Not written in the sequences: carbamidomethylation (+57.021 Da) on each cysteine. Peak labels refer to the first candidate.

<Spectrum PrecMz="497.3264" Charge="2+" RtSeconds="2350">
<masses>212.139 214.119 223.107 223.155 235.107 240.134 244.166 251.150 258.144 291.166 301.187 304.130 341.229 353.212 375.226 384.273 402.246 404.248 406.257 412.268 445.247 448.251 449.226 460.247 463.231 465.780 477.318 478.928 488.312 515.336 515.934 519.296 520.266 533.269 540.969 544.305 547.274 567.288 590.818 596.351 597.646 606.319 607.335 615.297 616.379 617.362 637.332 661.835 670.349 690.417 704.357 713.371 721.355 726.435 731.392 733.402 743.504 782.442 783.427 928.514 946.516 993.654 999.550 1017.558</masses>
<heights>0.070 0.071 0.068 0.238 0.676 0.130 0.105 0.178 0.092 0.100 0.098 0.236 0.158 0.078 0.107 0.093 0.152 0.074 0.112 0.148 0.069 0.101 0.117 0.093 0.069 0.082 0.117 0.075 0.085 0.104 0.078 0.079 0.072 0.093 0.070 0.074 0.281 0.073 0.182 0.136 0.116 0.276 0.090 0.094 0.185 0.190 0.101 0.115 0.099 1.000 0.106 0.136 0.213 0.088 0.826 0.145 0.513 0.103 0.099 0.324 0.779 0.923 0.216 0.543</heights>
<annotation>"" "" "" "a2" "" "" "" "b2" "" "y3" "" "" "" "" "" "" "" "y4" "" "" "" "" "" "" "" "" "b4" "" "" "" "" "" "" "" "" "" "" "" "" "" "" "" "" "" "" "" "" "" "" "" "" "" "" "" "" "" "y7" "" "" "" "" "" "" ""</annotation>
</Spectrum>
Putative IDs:
  HIILILSGK | probable
Theoretical neutral mass: 992.6383 Da; Bond coverage: 4 of 8; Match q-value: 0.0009; Protein: Cytosolic Fe-S cluster assembly factor CFD1 (CFD1, Q59YD9); Organism: Candida albicans; Precursor neutral mass: 992.638 Da; Residues the ladder does not order: H1-I2, S7-K9

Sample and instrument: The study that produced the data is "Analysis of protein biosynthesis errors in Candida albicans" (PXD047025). The specimen is from Candida albicans. The proteins underwent trypsin digestion. Mass spectrometer used: Q Exactive.